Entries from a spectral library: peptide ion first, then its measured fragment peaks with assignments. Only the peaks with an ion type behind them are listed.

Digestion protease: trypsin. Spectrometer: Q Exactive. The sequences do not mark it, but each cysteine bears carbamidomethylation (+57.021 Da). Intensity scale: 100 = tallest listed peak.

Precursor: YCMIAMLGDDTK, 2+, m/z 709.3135
104.054 23 immonium M
129.103 22 y1-H2O
130.087 6 y1-NH3
133.044 16 immonium C(cam)
136.076 100 immonium Y
147.113 11 y1
157.134 3 internal-IA-CO
175.090 3 internal-AM-CO
185.129 7 internal-IA
203.086 8 internal-AM
217.138 14 internal-MI-CO
230.150 5 y2-H2O
245.132 10 internal-MI
248.161 25 y2
264.084 7 internal-CM-CO
288.083 3 internal-GDD
292.078 7 internal-CM
296.107 10 a2
316.170 24 internal-MIA
324.102 58 b2
363.190 11 y3
389.132 2 internal-GDDT
401.168 6 internal-LGDD
405.163 3 internal-CMI
455.143 12 b3
476.202 3 internal-CMIA
478.216 5 y4
535.238 26 y5
630.313 5 y6-H2O
648.321 22 y6
779.359 18 y7
832.388 2 y8-H2O
850.402 34 y8
963.491 11 y9
1094.520 9 y10
ID confidence: very strong, 99%

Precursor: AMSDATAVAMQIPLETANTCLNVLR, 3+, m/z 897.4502
101.070 16 immonium Q
104.054 13 immonium M
171.113 2 internal-AV
175.090 13 a2
175.119 15 y1
183.150 32 internal-IP-CO
203.085 12 b2
211.144 24 internal-IP
214.154 3 internal-QI-CO
216.099 3 internal-NT
242.150 2 internal-QI
260.107 9 internal-MQ
288.203 2 y2
331.144 11 internal-AMQ
340.187 14 internal-PLE
373.188 3 internal-MQI
387.272 3 y3
441.234 3 internal-PLET
501.313 4 y4
559.211 2 b6-H2O
577.229 3 b6
614.397 5 y5
630.249 9 b7-H2O
648.265 5 b7
729.321 4 b8-H2O
742.377 3 y13-NH3++
747.333 5 b8
774.422 11 y6
818.369 6 b9
875.473 14 y7
989.527 23 y8
1060.554 24 y9
1144.562 4 y10-NH3
1161.609 22 y10
1273.621 5 y11-NH3
1290.631 13 y11
1500.787 100 y13
ID confidence: very strong, 99%

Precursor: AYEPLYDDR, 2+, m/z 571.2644
102.055 11 immonium E
136.076 100 immonium Y
158.093 7 y1-NH3
175.120 35 y1
207.113 93 a2
235.109 22 b2
290.147 55 y2
405.173 10 y3
568.240 29 y4
681.323 20 y5
778.375 66 y6
889.409 7 y7-H2O
907.417 10 y7
ID confidence: very strong, 99%

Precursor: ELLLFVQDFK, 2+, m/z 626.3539
101.070 8 immonium Q
101.108 1 immonium K
102.055 8 a1
120.081 45 immonium F
129.102 19 y1-H2O
130.087 12 y1-NH3
147.113 24 y1
199.181 13 internal-LL-CO
215.139 100 a2
219.150 12 internal-FV-CO
225.123 12 b2-H2O
227.175 13 internal-LL
228.134 5 internal-VQ
233.165 9 internal-LF-CO
243.134 60 b2
244.093 16 internal-QD
247.145 6 internal-FV
261.159 13 internal-LF
276.172 2 y2-H2O
294.181 40 y2
338.207 8 b3-H2O
343.162 13 internal-VQD
356.219 10 b3
374.245 5 internal-LLF
375.204 3 internal-FVQ
391.159 5 internal-QDF
409.210 16 y3
490.229 9 internal-FVQD
519.257 11 y4-H2O
520.239 19 y4-NH3
537.264 15 y4
636.336 27 y5
783.406 43 y6
896.486 26 y7
1009.569 10 y8
ID confidence: very strong, 99%

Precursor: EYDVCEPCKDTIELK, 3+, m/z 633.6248
102.056 16 a1
129.103 40 y1-H2O
130.087 24 y1-NH3
133.043 23 immonium C(cam)
136.076 100 immonium Y
147.113 39 y1
187.108 43 internal-DV-CO
215.103 9 internal-DV
230.096 7 internal-PC-CO
243.135 5 internal-IE
258.092 15 internal-PC
260.107 5 internal-VC
260.198 32 y2
262.087 25 internal-CE-CO
265.119 40 a2
275.103 30 b2-H2O
289.133 6 internal-CK
290.081 17 internal-CE
371.230 10 y3-H2O
375.134 6 internal-DVC
386.187 12 internal-PCK
389.241 7 y3
390.130 19 b3-H2O
501.215 5 internal-PCKD
502.321 6 y4
603.372 11 y5
696.827 5 y11++
715.347 8 internal-PCKDTI
718.404 9 y6
846.489 8 y7
1006.514 14 y8
1103.579 92 y9
1214.617 10 y10-H2O
ID confidence: very strong, 99%

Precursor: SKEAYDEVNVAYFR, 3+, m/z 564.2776
102.056 17 immonium E
120.081 100 immonium F
136.076 85 immonium Y
173.092 6 b3++
175.120 43 y1
198.124 6 b2-H2O
199.108 9 b2-NH3
207.113 12 internal-AY-CO
214.119 18 internal-VN
235.108 8 internal-AY
245.076 5 internal-DE
285.157 5 internal-NVA
305.161 24 y2-NH3
322.187 15 y2
408.141 6 internal-YDE
468.227 6 y3-NH3
485.253 53 y3
539.264 5 y4-NH3
556.288 84 y4
655.359 28 y5
694.303 9 b6
769.401 48 y6
823.339 7 b7
ID confidence: very strong, 98%